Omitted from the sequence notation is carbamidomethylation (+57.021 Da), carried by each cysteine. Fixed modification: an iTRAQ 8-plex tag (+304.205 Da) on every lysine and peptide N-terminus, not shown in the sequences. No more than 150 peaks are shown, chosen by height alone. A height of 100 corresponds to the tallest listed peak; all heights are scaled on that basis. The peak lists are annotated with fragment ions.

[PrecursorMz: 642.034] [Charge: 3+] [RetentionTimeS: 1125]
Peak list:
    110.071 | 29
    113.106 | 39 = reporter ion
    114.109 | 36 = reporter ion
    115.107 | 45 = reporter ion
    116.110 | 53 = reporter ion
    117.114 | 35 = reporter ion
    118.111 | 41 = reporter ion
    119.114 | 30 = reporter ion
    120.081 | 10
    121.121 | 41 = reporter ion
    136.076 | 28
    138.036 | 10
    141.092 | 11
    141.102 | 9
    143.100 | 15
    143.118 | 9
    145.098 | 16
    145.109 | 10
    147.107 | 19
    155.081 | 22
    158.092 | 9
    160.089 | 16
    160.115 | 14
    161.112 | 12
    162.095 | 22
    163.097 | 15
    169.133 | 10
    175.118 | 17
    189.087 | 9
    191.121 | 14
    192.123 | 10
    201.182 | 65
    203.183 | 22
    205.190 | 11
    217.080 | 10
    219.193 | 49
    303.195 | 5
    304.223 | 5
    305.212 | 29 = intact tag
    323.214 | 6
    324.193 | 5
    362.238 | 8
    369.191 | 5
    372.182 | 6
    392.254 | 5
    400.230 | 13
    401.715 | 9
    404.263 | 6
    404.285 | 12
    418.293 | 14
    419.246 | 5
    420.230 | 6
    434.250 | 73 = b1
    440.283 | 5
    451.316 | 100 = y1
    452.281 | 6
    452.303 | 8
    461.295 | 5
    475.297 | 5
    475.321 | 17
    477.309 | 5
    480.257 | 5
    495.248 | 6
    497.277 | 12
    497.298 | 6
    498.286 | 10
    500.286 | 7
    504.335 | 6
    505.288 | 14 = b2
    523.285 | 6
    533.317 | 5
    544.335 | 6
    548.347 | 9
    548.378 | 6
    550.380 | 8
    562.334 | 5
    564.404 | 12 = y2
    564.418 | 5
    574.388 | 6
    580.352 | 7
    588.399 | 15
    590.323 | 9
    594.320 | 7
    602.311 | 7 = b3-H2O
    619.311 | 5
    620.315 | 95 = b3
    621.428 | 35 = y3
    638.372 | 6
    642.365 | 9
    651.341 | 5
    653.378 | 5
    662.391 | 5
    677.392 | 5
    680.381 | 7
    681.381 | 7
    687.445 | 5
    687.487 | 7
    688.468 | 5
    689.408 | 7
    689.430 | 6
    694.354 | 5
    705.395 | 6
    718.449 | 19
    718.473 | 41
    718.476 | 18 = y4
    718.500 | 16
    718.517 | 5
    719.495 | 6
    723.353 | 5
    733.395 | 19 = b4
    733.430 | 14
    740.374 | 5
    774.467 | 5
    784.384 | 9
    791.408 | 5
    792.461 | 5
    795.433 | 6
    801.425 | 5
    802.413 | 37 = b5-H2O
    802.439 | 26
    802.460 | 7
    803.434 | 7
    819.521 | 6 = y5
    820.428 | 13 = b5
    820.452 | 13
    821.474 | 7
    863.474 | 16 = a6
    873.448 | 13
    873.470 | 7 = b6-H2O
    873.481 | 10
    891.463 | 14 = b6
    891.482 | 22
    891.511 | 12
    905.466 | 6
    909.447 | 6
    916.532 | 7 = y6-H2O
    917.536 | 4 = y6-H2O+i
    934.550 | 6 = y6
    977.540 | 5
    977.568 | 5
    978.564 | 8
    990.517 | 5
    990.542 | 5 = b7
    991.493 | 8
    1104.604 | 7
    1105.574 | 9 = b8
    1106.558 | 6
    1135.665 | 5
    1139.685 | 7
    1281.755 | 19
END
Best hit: EADLSAVDTPGIK
Confidence: 0.99
PTMs: only the fixed ones
Calculated mass: 1923.0774 Da
Share of listed intensity explained: 41%
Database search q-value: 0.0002
Measured neutral mass: 1923.080 Da
Order not shown by the fragments: none

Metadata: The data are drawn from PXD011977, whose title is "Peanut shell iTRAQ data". In terms of species, the sample is from Arachis hypogaea. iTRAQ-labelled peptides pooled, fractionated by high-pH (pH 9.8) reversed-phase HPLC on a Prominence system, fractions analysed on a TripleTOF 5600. Recorded for this sample: run type: fraction series; material: shell; extract: high-pH reversed-phase peptide fraction; itraq channels: mixed treatment conditions. The proteins were cleaved with trypsin. Spectra were acquired on TripleTOF 5600.